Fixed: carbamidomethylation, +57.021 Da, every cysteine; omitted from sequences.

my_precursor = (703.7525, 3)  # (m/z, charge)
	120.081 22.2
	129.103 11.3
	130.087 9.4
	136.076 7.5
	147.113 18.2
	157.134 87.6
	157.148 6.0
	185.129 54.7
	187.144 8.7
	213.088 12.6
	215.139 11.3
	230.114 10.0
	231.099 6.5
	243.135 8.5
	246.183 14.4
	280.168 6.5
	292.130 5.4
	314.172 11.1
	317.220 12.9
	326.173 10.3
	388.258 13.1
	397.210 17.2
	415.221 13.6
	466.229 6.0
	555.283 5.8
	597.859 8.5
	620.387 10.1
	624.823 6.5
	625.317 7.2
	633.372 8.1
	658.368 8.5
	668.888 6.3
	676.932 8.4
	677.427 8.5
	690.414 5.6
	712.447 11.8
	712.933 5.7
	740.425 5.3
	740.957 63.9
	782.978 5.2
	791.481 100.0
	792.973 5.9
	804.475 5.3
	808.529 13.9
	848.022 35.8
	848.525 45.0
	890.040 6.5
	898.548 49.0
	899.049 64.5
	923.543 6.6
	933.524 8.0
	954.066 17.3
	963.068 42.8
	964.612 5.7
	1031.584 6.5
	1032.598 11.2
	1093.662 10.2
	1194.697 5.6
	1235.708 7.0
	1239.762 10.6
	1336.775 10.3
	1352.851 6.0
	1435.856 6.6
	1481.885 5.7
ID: ALETLTGALFQRPPLIAAVK
Confidence in the match: near certain, 99%
Modifications: none | Theoretical neutral mass: 2108.2358 Da | Mass error: -0.0 ppm | Backbone bonds with an ion: 13 of 19 | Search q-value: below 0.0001 | Species: Homo sapiens | Precursor neutral mass: 2108.236 Da
Ion assignments: 147.113 [y1]; 246.183 [y2]; 317.220 [y3]; 388.258 [y4]; 808.529 [y8]; 1239.762 [y11]; 620.387 [y11(2+)]; 1352.851 [y12]; 676.932 [y12(2+)]; 712.447 [y13(2+)]; 740.957 [y14(2+)]; 791.481 [y15(2+)]; 848.022 [y16(2+)]; 898.548 [y17(2+)]; 963.068 [y18(2+)]; 185.129 [b2]; 314.172 [b3]; 415.221 [b4]; 129.103 [y1-H2O]; 130.087 [y1-NH3]; 890.040 [y17-NH3(2+)]; 954.066 [y18-H2O(2+)]; 397.210 [b4-H2O]; 923.543 [b18-H2O(2+)]; 157.134 [a2]; 187.144 [int(TL-CO)]; 213.088 [int(ET-H2O)]; 215.139 [int(TL)]; 230.114 [int(TGA)]; 231.099 [int(ET)]; 243.135 [int(LE)]; 120.081 [imm F]; 848.525 [y16(2+)+i]; 899.049 [y17(2+)+i]

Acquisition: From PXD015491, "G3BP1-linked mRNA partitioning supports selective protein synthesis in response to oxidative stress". Sample source (organism): Homo sapiens. Sample conditions: strain: PC-3; material: cells; extract: streptavidin pull-down of APEX-biotinylated proteins; silac mix: light empty-vector APEX control and heavy APEX-G3BP1. Proteolytic enzyme: trypsin. The measurements used Orbitrap Fusion Lumos as the mass spectrometer and HCD for fragmentation.